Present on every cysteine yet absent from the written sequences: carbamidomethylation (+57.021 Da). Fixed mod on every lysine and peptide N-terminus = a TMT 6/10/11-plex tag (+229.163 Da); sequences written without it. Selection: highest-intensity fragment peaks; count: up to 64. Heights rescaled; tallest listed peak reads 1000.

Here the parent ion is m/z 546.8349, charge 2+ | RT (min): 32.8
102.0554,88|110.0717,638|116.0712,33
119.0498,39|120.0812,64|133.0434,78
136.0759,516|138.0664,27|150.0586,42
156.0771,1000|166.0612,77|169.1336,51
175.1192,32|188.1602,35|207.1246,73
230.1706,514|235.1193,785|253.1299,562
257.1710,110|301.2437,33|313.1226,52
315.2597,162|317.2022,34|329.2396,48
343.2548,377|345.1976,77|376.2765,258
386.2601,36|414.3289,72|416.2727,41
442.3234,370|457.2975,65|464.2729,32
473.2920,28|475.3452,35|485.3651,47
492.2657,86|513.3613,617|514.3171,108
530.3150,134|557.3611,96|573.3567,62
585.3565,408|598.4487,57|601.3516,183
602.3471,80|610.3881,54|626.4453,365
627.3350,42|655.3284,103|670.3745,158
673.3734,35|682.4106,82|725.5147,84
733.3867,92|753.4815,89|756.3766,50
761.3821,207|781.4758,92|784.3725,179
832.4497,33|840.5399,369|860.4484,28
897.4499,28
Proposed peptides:
1. LVAIVDPH | very strong, 99%
Modified residues: only the fixed ones
Molecular formula: C48[13C]4H86N11[15N]O13
Calculated monoisotopic mass: 1091.6542 Da
Explained intensity: 58%
Bonds covered: 7 of 7
From protein: Neutral alpha-glucosidase AB (GANAB, Q14697)
Location: 463-470
Observed mass: 1091.655 Da
Stretches of unproven order: none
Matched peaks: immonium H at 110.0717, y1-H2O at 138.0664, y1 at 156.0771, intact tag at 230.1706, y2-H2O at 235.1193, y2 at 253.1299, a1 at 315.2597, b1 at 343.2548, a2 at 414.3289, b2 at 442.3234, a3 at 485.3651, b3 at 513.3613, a4 at 598.4487, b4 at 626.4453, b5 at 725.5147, b6 at 840.5399

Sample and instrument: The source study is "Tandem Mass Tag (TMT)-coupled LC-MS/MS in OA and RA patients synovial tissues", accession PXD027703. The biological material was derived from Homo sapiens. The sample was digested using trypsin. Acquisition details: instrument Q Exactive, fragmentation HCD.